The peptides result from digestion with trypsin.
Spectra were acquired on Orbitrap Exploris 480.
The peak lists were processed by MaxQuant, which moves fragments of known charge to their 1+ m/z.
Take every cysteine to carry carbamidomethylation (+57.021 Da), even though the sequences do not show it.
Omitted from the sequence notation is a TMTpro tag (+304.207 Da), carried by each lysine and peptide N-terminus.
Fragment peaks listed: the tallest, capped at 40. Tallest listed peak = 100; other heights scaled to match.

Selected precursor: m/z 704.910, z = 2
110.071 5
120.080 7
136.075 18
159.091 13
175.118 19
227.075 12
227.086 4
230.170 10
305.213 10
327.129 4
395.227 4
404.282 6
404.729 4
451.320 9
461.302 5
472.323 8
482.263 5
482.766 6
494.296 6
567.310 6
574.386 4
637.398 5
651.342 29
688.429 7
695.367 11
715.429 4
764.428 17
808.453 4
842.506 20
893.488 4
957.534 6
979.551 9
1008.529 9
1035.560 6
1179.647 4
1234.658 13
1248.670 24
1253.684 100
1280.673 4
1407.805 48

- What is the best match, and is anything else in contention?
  {"FDQIEALLR": "confident"}

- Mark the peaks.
  175.118 -> y1 +R, 472.323 -> y4 +ALL, 842.506 -> y7 +QIE, 957.534 -> y8 +D, 567.310 -> b2 +FD, 695.367 -> b3 +Q, 808.453 -> b4 +I, 1008.529 -> b6 +EA, 120.080 -> Imm-F, 305.213 -> whole tag

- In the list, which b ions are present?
  b2, b3, b4 and b6.